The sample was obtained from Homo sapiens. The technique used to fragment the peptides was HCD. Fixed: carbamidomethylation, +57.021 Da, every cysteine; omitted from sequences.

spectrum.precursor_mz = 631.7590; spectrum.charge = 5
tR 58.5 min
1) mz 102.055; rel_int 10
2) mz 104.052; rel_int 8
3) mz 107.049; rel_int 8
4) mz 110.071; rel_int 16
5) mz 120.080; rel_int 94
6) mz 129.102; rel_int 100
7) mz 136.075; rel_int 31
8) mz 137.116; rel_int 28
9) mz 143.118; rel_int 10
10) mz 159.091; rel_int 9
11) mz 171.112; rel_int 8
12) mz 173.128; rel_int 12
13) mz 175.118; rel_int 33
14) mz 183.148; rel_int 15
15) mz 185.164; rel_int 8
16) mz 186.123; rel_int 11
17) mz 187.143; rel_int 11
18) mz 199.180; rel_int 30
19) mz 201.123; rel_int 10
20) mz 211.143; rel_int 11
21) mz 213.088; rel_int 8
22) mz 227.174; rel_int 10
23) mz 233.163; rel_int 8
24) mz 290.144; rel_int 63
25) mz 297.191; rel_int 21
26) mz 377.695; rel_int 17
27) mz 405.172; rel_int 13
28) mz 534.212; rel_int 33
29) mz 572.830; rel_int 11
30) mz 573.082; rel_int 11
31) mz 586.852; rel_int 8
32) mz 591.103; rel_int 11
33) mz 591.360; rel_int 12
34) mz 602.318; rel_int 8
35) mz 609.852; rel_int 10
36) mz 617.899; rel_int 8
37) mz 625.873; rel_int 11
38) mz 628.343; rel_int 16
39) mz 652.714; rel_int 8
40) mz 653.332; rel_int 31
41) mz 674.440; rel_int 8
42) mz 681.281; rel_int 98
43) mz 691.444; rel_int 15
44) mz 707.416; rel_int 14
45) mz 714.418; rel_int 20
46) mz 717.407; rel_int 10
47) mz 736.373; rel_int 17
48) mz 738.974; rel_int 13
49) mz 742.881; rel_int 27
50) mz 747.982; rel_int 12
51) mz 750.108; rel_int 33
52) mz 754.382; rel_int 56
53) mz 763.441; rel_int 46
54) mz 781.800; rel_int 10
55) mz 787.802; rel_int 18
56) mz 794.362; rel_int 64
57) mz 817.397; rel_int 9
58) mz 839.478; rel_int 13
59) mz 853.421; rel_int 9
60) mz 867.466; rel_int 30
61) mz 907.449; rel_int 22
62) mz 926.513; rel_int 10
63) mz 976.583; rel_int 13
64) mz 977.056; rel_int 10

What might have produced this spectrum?
1. VARPGGDTIFGKIIRKEIPAKIIFEDDR - 0.99

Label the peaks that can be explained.
102.06 is imm E; 120.08 is imm F; 143.12 is a2; 171.11 is b2; 175.12 is y1; 183.15 is int IP-CO; 186.12 is int GK; 199.18 is int II-CO; 211.14 is int IP; 227.17 is int II; 290.14 is y2; 297.19 is int PAK; 377.70 is b8^2; 405.17 is y3; 534.21 is y4; 602.32 is y10^2; 652.71 is y16^3; 653.33 is b7; 681.28 is y5; 707.42 is b20^3; 714.42 is y18^3; 736.37 is b8-H2O; 750.11 is b21^3; 754.38 is b8; 763.44 is y19^3; 787.80 is b22^3; 794.36 is y6; 867.47 is b9; 907.45 is y7; 976.58 is b18^2

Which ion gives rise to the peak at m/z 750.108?
m/z 750.108 is due to b21^3, that is, the first 21 residues (VARPGGDTIFGKIIRKEIPAK), charge 3+.

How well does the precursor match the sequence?
From the calculated m/z, 631.7605, an error of -2.4 ppm follows.